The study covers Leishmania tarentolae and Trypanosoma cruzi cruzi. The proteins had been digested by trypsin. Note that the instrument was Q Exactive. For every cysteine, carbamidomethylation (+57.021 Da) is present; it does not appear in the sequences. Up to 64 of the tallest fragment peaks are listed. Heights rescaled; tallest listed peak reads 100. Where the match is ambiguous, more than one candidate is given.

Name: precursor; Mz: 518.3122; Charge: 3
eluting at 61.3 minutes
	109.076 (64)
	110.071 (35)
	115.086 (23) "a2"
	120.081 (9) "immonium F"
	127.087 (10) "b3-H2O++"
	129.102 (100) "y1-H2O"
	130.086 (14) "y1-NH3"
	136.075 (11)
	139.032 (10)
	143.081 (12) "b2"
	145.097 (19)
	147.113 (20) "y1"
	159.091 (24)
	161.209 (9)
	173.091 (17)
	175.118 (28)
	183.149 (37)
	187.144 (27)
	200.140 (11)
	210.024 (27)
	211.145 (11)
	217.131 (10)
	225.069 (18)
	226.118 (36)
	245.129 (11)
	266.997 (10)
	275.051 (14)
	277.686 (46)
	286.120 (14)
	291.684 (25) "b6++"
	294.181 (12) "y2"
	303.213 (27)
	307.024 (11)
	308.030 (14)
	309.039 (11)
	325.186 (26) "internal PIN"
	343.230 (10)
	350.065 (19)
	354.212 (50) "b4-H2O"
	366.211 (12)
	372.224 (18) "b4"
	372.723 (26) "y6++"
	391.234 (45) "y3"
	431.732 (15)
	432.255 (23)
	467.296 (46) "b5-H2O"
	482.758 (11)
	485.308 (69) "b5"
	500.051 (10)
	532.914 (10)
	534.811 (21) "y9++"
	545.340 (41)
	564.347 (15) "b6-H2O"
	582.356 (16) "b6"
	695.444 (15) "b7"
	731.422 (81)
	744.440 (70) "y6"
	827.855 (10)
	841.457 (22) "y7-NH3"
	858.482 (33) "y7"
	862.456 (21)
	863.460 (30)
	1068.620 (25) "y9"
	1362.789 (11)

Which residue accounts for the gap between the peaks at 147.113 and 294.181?
The residue matching the gap of 147.068 is phenylalanine (F), residue mass 147.068.

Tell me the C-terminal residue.
That is lysine (K).

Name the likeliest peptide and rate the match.
AAKTIPINPQKPFK
Conf.: 0.99

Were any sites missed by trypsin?
Count: 1. Location: after K3.

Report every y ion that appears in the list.
y1, y2, y3, y6, y7 and y9.